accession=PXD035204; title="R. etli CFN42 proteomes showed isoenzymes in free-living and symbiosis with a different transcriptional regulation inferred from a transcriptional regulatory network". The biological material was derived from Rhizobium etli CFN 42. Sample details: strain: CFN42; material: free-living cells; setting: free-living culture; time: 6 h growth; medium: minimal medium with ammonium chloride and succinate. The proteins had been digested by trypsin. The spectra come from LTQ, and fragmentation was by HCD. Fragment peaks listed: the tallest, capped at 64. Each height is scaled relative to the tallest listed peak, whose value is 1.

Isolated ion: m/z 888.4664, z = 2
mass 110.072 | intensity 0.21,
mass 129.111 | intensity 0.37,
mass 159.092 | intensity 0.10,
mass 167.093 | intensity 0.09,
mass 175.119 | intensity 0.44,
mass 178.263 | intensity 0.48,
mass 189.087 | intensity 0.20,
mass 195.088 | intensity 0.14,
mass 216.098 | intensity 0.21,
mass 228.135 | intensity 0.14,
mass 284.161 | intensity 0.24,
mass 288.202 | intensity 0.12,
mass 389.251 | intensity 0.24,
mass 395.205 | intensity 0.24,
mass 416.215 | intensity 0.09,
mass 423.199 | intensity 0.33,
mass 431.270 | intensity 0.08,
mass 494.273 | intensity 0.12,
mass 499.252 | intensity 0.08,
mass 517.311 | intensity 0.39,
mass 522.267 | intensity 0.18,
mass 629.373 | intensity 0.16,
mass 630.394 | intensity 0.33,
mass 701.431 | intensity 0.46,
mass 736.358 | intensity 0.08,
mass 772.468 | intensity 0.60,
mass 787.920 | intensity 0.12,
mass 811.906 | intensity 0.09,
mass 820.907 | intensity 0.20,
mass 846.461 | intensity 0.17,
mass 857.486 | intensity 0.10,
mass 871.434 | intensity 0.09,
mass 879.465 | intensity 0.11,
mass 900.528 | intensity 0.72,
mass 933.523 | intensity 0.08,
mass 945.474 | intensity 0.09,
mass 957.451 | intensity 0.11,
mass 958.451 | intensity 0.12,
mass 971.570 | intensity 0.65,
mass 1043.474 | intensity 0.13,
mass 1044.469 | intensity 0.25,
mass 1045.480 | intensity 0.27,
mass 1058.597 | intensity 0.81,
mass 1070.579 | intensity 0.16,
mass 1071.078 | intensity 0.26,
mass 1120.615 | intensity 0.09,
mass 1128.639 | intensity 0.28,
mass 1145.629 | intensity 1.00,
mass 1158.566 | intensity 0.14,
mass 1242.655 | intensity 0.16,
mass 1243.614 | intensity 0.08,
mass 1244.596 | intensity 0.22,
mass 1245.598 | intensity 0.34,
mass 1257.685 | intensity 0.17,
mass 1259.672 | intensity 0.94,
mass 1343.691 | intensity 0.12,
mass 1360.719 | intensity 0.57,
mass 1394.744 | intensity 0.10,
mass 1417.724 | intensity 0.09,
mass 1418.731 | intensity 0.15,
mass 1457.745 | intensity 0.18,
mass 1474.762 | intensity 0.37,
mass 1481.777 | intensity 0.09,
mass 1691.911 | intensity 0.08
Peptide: TSINTNSSAQAALQTLR (99%)
Chemical formula: C72H126N24O28 | Calculated mass: 1774.9173 Da | Protein: Flagellin (flaCch1, Q2KCF1) | Neutral mass: 1774.918 Da | Order not fixed by the main ion series: T1-S2
Assigned peaks: y1 at 175.119, y2 at 288.202, y3 at 389.251, y4 at 517.311, y5 at 630.394, y6 at 701.431, y7 at 772.468, y8 at 900.528, y9 at 971.570, y10 at 1058.597, y11 at 1145.629, y12 at 1259.672, y13 at 1360.719, y14 at 1474.762, b2 at 189.087, b4 at 416.215, y12-NH3 at 1242.655, y13-NH3 at 1343.691, y14-NH3 at 1457.745, b3-H2O at 284.161, b5-H2O at 499.252, prec-H2O++ at 879.465, int. NT at 216.098, int. IN at 228.135